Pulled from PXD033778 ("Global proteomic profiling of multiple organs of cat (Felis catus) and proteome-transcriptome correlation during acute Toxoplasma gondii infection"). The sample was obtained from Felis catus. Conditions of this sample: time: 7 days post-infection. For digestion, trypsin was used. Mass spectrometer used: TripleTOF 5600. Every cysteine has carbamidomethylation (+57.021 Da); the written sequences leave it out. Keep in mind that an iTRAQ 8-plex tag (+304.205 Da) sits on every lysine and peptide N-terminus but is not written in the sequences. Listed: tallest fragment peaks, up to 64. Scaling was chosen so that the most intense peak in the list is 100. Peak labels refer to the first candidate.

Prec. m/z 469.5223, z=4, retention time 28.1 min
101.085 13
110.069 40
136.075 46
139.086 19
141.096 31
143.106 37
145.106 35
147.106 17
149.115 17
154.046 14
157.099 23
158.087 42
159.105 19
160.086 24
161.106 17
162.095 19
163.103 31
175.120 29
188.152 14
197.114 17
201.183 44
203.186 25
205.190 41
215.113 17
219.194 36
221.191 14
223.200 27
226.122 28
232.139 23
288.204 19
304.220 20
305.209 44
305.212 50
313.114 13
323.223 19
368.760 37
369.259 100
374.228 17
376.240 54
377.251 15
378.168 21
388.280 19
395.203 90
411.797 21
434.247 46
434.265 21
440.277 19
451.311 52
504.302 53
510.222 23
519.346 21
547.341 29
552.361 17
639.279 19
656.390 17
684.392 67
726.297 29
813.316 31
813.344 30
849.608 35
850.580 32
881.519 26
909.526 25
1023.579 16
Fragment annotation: Y immonium 136.075, y1 175.120, y2-NH3 215.113, y2 232.139, intact tag 305.212, b1++ 369.259, y3 395.203, y4 510.222, y5 639.279, y6 726.297, y7 813.344
Suggested sequence: KLLVSSEDYGR
Confidence: 99%
Elemental formula: C69[13C]14H139N21[15N]2O25; Monoisotopic mass: 1874.0723 Da; Precursor error: -6.5 ppm; From protein: Spectrin alpha, non-erythrocytic 1 (SPTAN1, A0ABI8AFI9); Residues: 1789-1799; Organism: Felis catus; Neutral mass: 1874.060 Da